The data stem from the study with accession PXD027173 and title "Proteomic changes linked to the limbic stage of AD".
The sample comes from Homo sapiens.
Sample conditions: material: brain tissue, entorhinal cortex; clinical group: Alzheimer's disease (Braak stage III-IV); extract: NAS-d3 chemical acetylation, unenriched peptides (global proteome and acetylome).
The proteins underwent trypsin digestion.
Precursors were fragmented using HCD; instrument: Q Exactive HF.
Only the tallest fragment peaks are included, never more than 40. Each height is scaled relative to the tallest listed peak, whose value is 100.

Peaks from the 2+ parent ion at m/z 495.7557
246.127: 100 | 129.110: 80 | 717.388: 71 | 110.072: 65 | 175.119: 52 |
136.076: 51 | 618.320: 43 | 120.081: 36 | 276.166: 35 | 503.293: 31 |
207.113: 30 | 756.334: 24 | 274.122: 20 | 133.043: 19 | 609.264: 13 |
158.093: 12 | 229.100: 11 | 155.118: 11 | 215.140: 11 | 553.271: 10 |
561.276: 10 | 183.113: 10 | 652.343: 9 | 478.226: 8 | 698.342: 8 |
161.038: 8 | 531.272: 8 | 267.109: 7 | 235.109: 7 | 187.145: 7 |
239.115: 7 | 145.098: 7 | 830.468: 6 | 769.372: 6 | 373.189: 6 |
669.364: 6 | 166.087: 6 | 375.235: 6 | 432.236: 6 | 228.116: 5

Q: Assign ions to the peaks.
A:
  175.119 y(1)+ +R
  375.235 y(3)+ +SL
  503.293 y(4)+ +Q
  618.320 y(5)+ +D
  717.388 y(6)+ +V
  830.468 y(7)+ +L
  274.122 b(2)+ +C(+57.02)L
  373.189 b(3)+ +V
  158.093 y(1)-NH3+
  133.043 a(1)+
  246.127 a(2)+

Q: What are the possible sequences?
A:
#1 C(+57.02)LVDQSLR | 0.99

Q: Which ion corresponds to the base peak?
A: The m/z 246.127 peak is a(2)+, meaning the first 2 residues (CL), charge 1+, minus CO.

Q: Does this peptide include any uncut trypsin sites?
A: None were missed.